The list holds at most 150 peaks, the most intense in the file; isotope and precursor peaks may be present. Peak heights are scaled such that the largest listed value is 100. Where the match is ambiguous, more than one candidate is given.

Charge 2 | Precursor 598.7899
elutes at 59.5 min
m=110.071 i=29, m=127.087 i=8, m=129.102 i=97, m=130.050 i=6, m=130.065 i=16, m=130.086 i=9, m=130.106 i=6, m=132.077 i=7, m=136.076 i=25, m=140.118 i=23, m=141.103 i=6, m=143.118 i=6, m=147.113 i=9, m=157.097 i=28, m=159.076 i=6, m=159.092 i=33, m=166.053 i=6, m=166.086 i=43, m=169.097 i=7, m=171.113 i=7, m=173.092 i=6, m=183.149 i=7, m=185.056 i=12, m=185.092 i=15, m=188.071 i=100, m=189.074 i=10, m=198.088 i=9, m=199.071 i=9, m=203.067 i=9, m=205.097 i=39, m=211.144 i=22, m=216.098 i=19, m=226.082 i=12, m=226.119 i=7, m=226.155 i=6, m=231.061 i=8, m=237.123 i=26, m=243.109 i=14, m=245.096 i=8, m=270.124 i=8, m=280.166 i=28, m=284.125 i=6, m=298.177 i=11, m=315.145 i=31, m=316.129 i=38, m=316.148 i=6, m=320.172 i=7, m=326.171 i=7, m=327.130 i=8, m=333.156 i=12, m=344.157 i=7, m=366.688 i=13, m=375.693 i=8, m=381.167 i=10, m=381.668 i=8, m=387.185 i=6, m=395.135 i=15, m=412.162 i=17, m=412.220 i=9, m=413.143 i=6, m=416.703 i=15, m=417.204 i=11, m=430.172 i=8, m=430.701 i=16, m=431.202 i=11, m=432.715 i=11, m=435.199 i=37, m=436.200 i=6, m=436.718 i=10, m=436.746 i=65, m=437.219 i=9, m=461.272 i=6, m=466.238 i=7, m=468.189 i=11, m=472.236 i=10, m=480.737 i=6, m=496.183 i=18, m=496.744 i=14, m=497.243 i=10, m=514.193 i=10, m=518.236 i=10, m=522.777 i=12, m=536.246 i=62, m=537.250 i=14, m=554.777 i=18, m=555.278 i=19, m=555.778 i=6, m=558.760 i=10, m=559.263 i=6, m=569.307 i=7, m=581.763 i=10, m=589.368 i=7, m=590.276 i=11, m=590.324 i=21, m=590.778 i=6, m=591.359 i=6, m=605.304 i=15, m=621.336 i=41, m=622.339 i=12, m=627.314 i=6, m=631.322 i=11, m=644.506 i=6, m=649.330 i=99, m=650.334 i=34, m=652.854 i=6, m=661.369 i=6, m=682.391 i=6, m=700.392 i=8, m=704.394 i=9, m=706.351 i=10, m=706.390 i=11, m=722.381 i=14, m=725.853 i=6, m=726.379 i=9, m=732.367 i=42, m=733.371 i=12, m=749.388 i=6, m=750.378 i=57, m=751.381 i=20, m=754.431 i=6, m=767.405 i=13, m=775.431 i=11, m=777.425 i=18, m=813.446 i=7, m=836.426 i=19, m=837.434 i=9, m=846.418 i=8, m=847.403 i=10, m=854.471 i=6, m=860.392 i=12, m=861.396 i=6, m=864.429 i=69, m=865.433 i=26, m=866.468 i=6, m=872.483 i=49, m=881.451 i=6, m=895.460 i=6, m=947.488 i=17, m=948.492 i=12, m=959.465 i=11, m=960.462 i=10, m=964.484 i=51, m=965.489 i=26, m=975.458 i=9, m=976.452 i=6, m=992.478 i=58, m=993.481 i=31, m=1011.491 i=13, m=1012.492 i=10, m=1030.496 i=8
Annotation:
649.33: b5
864.43: b7
536.25: b4
992.48: b8
750.38: b6
964.48: a8
732.37: b6-H2O
621.34: a5
205.10: y1
316.13: y2-NH3
435.20: b3
650.33: b5 13C
159.09: imm. W
993.48: b8 13C
315.15: y2-H2O
965.49: a8 13C
865.43: b7 13C
136.08: imm. Y
751.38: b6 13C
836.43: a7
537.25: b4 13C
722.38: a6
496.74: b8++
366.69: b6-H2O++
733.37: b6-H2O 13C
333.16: y2
622.34: a5 13C
432.72: b7++
590.28: p-NH3++
631.32: b5-H2O
497.24: b8++ 13C
518.24: b4-H2O
847.40: b7-NH3
975.46: b8-NH3
837.43: a7 13C
430.17: y3-NH3
846.42: b7-H2O
375.69: b6++
344.16: int TNQ
320.17: b2
436.20: b3 13C
590.78: p-NH3++ 13C
316.15: y2-H2O 13C
Suggested sequence: RYDTITNQW (99%)
Calculated mass: 1195.5622 Da; Share of listed intensity explained: 43%; Source protein: Kelch-like protein 29 (KLHL29, Q96CT2); Location: 702-710; Observed mass: 1195.565 Da
Further peaks fit a co-eluting peptide: SPM[+15.9949]SADRVVAF [z=2] - y1 166.09, b2 185.09, y2 237.12, y5 591.36, y6 706.39, y7 777.43, b8 860.39, b9 959.47, y9 1011.49, b10 1030.50

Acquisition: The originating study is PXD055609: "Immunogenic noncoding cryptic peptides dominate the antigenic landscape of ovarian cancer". Source organism: Homo sapiens. Conditions of this sample: clinical group: metastatic ovarian cancer; extract: HLA class I immunopeptidome. The experiment did not involve protease digestion of the sample. MS2 spectra: HCD, acquired on Orbitrap Eclipse.